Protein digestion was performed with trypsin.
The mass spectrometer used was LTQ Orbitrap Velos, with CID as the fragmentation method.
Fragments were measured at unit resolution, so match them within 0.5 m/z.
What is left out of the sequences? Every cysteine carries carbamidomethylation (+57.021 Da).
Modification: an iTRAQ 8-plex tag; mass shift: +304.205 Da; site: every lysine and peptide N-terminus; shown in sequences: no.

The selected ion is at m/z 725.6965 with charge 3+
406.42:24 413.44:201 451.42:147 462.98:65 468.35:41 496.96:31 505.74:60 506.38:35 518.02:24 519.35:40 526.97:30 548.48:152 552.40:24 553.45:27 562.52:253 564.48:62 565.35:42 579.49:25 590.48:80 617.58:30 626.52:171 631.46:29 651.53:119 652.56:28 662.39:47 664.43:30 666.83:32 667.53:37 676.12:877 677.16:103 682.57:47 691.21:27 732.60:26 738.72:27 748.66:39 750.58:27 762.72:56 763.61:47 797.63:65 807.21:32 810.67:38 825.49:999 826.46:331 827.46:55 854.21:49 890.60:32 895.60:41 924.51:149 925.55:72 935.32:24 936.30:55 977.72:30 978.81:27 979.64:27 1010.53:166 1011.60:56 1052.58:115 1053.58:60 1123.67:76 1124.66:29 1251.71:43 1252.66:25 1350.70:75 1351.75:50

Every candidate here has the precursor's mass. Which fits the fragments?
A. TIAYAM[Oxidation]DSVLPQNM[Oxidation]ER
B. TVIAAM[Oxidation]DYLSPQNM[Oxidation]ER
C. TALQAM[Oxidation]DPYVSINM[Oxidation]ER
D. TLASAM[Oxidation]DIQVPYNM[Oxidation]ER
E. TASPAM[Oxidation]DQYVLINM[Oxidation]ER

D - TLASAM[Oxidation]DIQVPYNM[Oxidation]ER.

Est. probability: 99%
Fragment matches: 406.42 b1, 413.44 y6^2+, 451.42 y3, 519.35 b2, 526.97 y8^2+, 548.48 y4-17, 562.52 b8^2+ or a3, 590.48 b3, 626.52 b9^2+, 676.12 b10^2+, 748.66 b5, 825.49 y6, 826.46 y6 isotope, 895.60 b6, 924.51 y7, 925.55 y7 isotope, 1010.53 b7, 1011.60 b7 isotope, 1052.58 y8, 1053.58 y8 isotope, 1123.67 b8, 1124.66 b8 isotope, 1251.71 b9, 1252.66 b9 isotope, 1350.70 b10, 1351.75 b10 isotope